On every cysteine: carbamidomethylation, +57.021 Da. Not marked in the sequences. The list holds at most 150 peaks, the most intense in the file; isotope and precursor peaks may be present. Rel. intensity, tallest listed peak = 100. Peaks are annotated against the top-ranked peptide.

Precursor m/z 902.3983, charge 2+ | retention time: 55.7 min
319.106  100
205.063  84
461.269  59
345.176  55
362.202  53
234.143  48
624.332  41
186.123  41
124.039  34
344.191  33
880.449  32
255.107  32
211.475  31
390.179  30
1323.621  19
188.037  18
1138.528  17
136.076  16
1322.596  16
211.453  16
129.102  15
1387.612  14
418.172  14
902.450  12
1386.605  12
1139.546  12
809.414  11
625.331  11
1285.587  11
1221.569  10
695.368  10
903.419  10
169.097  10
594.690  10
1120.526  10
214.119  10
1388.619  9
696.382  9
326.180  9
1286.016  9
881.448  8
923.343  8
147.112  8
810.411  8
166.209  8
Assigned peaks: 147.112 y1, 234.143 y2, 362.202 y3, 461.269 y4, 624.332 y5, 695.368 y6, 809.414 y7, 880.449 y8, 1138.528 y10, 1386.605 y12, 205.063 b2, 319.106 b3, 418.172 b4, 129.102 y1-H2O, 344.191 y3-H2O, 345.176 y3-NH3, 1120.526 y10-H2O, 1221.569 y11-CH4SO, 255.107 b3-CH4SO, 390.179 a4, 186.123 NV-CO internal, 214.119 NV internal, 136.076 Y immonium, 625.331 y5 13C, 810.411 y7 13C, 881.448 y8 13C, 1387.612 y12 13C, 1388.619 y12 13C2
Plausible peptides:
  GM[+15.9949]NVTM[+15.9949]EEANAYVQSK (0.99)
PTMs: oxidation on M2 and oxidation on M6 | Chemical formula: C73H118N20O29S2 | Calculated mass: 1802.7815 Da | Precursor mass error: +0.3 ppm | Backbone bonds with an ion: 12 of 15 | Neutral mass: 1802.782 Da | Order taken from the database: G1-M2, T5-M6

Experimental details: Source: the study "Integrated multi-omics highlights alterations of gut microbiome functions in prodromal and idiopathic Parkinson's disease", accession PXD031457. Experimental condition: organism: human gut metagenome; material: feces; clinical group: idiopathic REM sleep behaviour disorder. Protease: trypsin. Tandem mass spectra were obtained on Q Exactive HF.